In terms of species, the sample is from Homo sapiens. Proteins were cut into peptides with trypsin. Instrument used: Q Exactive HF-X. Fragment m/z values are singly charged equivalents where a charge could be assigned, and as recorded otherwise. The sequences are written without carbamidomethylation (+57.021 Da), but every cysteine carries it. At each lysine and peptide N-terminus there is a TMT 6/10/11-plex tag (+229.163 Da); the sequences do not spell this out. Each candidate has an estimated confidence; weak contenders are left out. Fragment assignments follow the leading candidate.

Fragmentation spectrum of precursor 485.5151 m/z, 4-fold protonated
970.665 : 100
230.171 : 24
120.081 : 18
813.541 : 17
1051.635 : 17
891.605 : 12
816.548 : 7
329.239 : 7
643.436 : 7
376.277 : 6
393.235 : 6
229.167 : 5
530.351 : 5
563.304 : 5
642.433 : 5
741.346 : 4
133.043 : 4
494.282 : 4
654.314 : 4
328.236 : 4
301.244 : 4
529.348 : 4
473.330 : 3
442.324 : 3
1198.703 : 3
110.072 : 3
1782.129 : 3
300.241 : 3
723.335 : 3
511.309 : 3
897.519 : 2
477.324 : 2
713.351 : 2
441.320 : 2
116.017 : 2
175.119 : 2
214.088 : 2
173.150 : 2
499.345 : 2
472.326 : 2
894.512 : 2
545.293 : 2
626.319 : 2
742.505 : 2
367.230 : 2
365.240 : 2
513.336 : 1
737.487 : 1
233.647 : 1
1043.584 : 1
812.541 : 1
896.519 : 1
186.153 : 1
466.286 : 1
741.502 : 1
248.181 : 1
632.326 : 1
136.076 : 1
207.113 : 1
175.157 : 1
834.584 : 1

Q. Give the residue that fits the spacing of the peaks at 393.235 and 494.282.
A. Gap: 101.047 | Match: threonine (T) | Residue mass: 101.048

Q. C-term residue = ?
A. K, lysine.

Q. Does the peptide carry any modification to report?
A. Negative.

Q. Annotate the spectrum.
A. 376.277 [y1+ +K], 477.324 [y2+ +T], 834.584 [y3+ +K], 891.605 [y4+ +G], 1051.635 [y5+ +C], 1198.703 [y6+ +F], 393.235 [b1+ +Y], 494.282 [b2+ +T], 654.314 [b3+ +C], 741.346 [b4+ +S], 723.335 [b4-H2O+], 365.240 [a1+], 466.286 [a2+], 626.319 [a3+], 713.351 [a4+], 120.081 [immonium F], 133.043 [immonium C(cam)], 136.076 [immonium Y], 230.171 [intact tag]

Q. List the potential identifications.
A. YTCSFCGKTK (99%)

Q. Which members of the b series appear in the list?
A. b1, b2, b3 and b4.